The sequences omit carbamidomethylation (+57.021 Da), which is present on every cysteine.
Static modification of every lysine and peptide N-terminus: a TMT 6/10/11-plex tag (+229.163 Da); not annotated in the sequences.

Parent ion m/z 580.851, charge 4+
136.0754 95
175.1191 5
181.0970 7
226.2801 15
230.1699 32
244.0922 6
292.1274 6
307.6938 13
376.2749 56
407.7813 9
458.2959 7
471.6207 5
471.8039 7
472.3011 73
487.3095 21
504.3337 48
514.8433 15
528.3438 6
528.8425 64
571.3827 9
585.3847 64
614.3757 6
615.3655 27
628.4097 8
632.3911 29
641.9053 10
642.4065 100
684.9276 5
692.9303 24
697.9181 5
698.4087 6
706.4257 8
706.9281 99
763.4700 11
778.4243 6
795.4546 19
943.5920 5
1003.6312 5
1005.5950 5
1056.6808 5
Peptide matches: {"QKVEILNELYQQK": "99%"}
Elemental formula: C97[13C]12H181N22[15N]3O29; Calculated monoisotopic mass: 2319.3771 Da; Share of listed intensity explained: 83%; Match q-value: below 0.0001; Source protein: Transport and Golgi organization protein 1 homolog (MIA3, Q5JRA6); Position in protein: 1518-1530; Organism: Homo sapiens; Neutral mass: 2319.375 Da
Peak labels:
ion	m/z
y1	376.2749
y2	504.3337
y3	632.3911
y4	795.4546
b3²⁺	407.7813
b4	943.5920
b4²⁺	472.3011
b5	1056.6808
b5²⁺	528.8425
b6²⁺	585.3847
b7²⁺	642.4065
b8²⁺	706.9281
b9²⁺	763.4700
y2-NH3	487.3095
y3-NH3	615.3655
y4-NH3	778.4243
b8-H2O²⁺	697.9181
b8-NH3²⁺	698.4087
int NE	244.0922
int YQ	292.1274
immonium Y	136.0754
whole tag	230.1699

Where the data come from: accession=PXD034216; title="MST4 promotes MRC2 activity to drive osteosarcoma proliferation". Taxonomy: Homo sapiens. Sample details: strain: SaOS-2; material: osteosarcoma cells; tmt mix: MST4 overexpression and empty vector control, three replicates each. The peptides come from proteins digested with trypsin. The measurements used Orbitrap Fusion as the mass spectrometer and HCD for fragmentation.